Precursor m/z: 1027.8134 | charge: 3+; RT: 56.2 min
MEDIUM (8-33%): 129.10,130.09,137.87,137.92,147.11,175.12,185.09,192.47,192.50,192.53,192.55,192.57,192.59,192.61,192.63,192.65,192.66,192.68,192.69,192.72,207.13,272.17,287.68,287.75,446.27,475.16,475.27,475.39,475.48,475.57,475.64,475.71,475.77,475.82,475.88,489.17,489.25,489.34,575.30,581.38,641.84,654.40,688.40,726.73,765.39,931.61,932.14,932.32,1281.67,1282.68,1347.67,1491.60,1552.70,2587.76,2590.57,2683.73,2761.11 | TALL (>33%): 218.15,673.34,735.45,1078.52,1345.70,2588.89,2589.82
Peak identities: y1 +K (147.11), y2 +A (218.15), y4 +DI (446.27), y5 +E (575.30), y6 +L (688.40), y9 +NM(+15.99)E (1078.52), y12 +PGL (1345.70), y12^2+ (673.34), y14^2+ +PS (765.39), b15 (1552.70), y1-H2O (129.10), y1-NH3 (130.09)
ID: AAQQGEPHPEFSADSPSPGLNM(+15.99)ELEDIAK
Confidence: 90%
PTMs: oxidation on M22; Calculated monoisotopic mass: 3080.4033 Da; Precursor mass error: +4.9 ppm; Intensity explained: 27%; Bond coverage: 8 of 28; Source protein: Regulator of telomere elongation helicase 1 (RTEL1, Q9NZ71); Protein positions: 289-317; Organism: Homo sapiens; Precursor neutral mass: 3080.418 Da; Order not fixed by the main ion series: A1-S15, P16-S17, P18-L20, N21-E23, D26-I27

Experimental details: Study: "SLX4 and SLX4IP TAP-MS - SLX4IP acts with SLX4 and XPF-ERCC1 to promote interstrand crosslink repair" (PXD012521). The specimen is from Homo sapiens. Sample details: strain: HEK293T; material: cells; treatment: mitomycin C; dose: 100 ng/ml; time: 24 h; extract: tandem affinity purification (streptavidin and S-protein beads). Digestion of the proteins employed trypsin. For these measurements the instrument was Q Exactive and fragmentation was done by HCD.